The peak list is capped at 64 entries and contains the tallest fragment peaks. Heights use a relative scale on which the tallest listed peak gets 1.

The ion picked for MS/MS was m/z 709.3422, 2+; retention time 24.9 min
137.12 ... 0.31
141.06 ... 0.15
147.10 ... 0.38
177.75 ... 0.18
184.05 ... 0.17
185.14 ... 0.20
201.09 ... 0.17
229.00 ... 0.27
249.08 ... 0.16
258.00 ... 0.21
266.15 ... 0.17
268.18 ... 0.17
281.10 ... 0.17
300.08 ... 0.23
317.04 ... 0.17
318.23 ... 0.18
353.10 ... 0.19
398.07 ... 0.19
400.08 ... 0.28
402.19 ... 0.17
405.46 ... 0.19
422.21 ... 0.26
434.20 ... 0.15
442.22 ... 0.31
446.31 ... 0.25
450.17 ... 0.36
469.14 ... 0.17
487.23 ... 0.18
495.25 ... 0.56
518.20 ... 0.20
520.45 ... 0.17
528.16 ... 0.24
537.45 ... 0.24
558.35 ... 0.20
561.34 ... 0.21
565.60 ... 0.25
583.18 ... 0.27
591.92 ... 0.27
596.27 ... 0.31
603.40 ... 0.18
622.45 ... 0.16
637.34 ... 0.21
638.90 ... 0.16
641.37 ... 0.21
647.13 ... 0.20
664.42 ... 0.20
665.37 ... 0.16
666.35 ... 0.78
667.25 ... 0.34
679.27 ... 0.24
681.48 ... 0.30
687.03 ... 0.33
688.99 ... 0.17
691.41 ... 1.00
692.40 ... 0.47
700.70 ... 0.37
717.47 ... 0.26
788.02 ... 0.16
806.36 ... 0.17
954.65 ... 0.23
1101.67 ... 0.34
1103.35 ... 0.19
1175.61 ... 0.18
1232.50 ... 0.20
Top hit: [Carbamidomethyl]-KGDEVDGVDEVAK
How sure: 0.70
Close rivals: K[Carbamidomethyl]GDEVDGVDEVAK [0.15]
Positional isomers that this scan does not fully resolve.
Protein: Poly [ADP-ribose] polymerase 1 (PARP1, P09874); Location: 209-221
Peak labels (best match): 147.10 is y1; 317.04 is y3; 446.31 is y4; 561.34 is y5; 717.47 is y7; 1175.61 is y11; 1232.50 is y12; 487.23 is b4; 1101.67 is b10; 201.09 is y2-NH3; 469.14 is b4-H2O; 558.35 is a5; 700.70 is p-H2O++

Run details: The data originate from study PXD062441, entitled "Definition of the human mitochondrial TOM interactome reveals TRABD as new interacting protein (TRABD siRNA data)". Source species: Homo sapiens. Sample conditions: strain: HEK293 Flp-In T-REx; material: whole cell lysate; medium: SILAC DMEM high glucose with 10% dialyzed FBS; time: 72 h after siRNA transfection; silac mix: TRABD siRNA versus non-targeting siRNA. For digestion, trypsin was used. Data were collected with HCD fragmentation on Orbitrap Ascend. Fragment tolerance: 0.5 m/z.